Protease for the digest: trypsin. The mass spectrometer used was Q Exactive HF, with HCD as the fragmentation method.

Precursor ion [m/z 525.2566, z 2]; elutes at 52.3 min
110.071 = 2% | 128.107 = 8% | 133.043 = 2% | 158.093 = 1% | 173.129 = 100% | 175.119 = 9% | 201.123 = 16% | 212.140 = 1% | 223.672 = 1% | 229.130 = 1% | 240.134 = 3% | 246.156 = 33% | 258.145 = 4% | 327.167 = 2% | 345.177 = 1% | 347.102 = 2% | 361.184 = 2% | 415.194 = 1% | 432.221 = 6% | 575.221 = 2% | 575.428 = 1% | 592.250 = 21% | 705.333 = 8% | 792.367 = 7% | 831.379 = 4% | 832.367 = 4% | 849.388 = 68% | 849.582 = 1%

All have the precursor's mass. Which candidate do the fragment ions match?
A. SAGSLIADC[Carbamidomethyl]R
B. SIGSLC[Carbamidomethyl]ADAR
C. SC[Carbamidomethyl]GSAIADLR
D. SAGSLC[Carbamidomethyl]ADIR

SIGSLC[Carbamidomethyl]ADAR (B).

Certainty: 0.99
Fragment ions:
- 133.043: C(cam) immonium
- 158.093: y1-NH3
- 173.129: a2
- 175.119: y1
- 201.123: b2
- 229.130: y2-NH3
- 240.134: b3-H2O
- 246.156: y2
- 258.145: b3
- 327.167: b4-H2O
- 345.177: b4
- 347.102: internal C[Carbamidomethyl]AD
- 361.184: y3
- 415.194: y4-NH3
- 432.221: y4
- 575.221: y5-NH3
- 592.250: y5
- 705.333: y6
- 792.367: y7
- 831.379: y8-H2O
- 832.367: y8-NH3
- 849.388: y8